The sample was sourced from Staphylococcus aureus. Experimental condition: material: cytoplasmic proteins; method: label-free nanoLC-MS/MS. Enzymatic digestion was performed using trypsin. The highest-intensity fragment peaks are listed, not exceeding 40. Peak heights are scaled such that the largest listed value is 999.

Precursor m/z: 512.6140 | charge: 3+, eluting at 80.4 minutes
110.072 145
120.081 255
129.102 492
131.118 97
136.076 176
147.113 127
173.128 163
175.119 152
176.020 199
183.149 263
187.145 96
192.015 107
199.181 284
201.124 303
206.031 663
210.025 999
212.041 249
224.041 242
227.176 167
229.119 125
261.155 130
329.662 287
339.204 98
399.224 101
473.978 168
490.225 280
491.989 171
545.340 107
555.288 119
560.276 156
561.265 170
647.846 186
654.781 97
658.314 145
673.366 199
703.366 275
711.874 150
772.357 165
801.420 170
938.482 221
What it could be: {"IQDKIHQIEQQR": 0.99}
Precursor error: -0.9 ppm | Explained intensity: 19% | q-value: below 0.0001 | From protein: Bifunctional protein PyrR (pyrR, P65943) | Residues: 49-60 | Measured neutral mass: 1534.820 Da
Ions assigned: H immonium (110.072), y1 (175.119), y4 (560.276), y10^2 (647.846), y5 (673.366), y11-NH3^2 (703.366), y11^2 (711.874), y6 (801.420), y7 (938.482)